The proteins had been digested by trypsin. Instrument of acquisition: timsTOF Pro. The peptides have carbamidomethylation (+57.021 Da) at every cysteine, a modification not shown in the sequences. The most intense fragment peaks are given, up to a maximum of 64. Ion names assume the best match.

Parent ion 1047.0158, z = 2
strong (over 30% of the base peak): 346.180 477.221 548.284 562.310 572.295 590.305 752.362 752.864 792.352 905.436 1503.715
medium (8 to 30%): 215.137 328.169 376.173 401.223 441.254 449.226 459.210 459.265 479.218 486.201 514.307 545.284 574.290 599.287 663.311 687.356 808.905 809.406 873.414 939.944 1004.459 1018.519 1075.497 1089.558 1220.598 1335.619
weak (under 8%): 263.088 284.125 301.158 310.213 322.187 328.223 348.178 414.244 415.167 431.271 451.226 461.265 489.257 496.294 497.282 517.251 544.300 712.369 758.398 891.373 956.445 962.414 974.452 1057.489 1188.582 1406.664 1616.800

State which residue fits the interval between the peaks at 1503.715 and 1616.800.
A difference of 113.085 is observed; it matches leucine or isoleucine (L/I), residue mass 113.084.

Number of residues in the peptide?
Residues: 18.

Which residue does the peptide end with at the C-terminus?
Arginine, symbol R.

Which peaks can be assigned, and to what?
322.19 [y2 +FR]; 451.23 [y3 +E]; 548.28 [y4 +P]; 663.31 [y5 +D]; 792.35 [y6 +E]; 905.44 [y7 +I]; 1018.52 [y8 +L]; 1089.56 [y9 +A]; 545.28 [y9++]; 1220.60 [y10 +M]; 1335.62 [y11 +D]; 1406.66 [y12 +A]; 1503.72 [y13 +P]; 752.36 [y13++]; 1616.80 [y14 +L]; 808.91 [y14++]; 939.94 [y16++ +MM]; 215.14 [b2 +TL]; 346.18 [b3 +M]; 477.22 [b4 +M]; 590.31 [b5 +L]; 687.36 [b6 +P]; 758.40 [b7 +A]; 873.41 [b8 +D]; 1004.46 [b9 +M]; 1075.50 [b10 +A]; 1188.58 [b11 +L]; 328.17 [b3-H2O]; 459.21 [b4-H2O]; 572.30 [b5-H2O]; 1057.49 [b10-H2O]; 449.23 [a4]; 562.31 [a5]; 263.09 [internal-MM]; 284.13 [internal-PAD]; 376.17 [internal-LMM]; 415.17 [internal-PADM]; 486.20 [internal-PADMA]; 489.26 [internal-LMML]; 599.29 [internal-PADMAL]; 752.86 [y13++ iso1]; 809.41 [y14++ iso1]

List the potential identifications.
1. TLMMLPADMALIEDPEFR	near certain, 99%